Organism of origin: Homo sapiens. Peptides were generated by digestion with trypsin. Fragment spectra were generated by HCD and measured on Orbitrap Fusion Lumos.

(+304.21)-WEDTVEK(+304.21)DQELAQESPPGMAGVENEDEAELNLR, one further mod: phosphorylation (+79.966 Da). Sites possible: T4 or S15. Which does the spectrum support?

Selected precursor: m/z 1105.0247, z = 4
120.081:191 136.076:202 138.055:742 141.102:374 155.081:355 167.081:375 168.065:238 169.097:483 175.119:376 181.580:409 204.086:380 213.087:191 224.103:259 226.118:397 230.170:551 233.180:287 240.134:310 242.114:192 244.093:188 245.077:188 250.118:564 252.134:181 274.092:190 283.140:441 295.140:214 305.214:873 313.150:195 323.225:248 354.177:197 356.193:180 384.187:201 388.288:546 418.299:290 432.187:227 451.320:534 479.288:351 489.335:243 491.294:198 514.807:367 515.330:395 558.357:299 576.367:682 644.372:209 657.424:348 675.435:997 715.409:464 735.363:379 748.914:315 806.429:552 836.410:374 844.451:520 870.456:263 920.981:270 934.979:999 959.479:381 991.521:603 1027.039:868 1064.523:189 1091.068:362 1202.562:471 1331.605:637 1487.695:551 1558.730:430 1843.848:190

Looking at b_10++ at 934.979, b_11++ at 991.521 and b_12++ at 1027.039, the match is with S15, not with T4. S15 carries the modification: (+304.21)-WEDTVEK(+304.21)DQELAQES(+79.97)PPGMAGVENEDEAELNLR.

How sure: secure, 99%
Fragment ions:
175.119: y_1
252.134: internal-PPG
305.214: cleaved tag
491.294: b_1
515.330: y_4
644.372: y_5
715.409: y_6
735.363: b_3
748.914: b_7++
806.429: b_8++
836.410: b_4
844.451: y_7
870.456: b_9++
934.979: b_10++
959.479: y_8
991.521: b_11++
1027.039: b_12++
1064.523: b_6
1091.068: b_13++
1202.562: y_10
1331.605: y_11
1487.695: y_13
1558.730: y_14
1843.848: y_17